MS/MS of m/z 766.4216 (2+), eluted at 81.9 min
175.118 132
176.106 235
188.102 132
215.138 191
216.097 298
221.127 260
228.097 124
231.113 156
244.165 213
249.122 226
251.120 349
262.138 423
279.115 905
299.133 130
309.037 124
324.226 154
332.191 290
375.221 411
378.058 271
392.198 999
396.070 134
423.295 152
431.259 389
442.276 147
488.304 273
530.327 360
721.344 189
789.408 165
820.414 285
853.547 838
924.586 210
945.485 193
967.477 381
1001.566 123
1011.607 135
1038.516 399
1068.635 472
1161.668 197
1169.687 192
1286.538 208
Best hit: FTNTGSAPLIVVNAK (probable, 90%)
Monoisotopic mass: 1530.8406 Da | Intensity explained: 36% | Backbone bonds with an ion: 9 of 14 | Observed mass: 1530.829 Da | Residues the ladder does not order: F1-T2, P8-I10, N13-K15
Ion assignments:
216.097  int GSA
221.127  a(2)+
231.113  b(2)-H2O+
249.122  b(2)+
324.226  int PLI
332.191  y(3)+
423.295  int PLIV
431.259  y(4)+
530.327  y(5)+
853.547  y(8)+
924.586  y(9)+
1011.607  y(10)+
1068.635  y(11)+
1169.687  y(12)+

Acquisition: Protease for the digest: trypsin. Run on Q Exactive.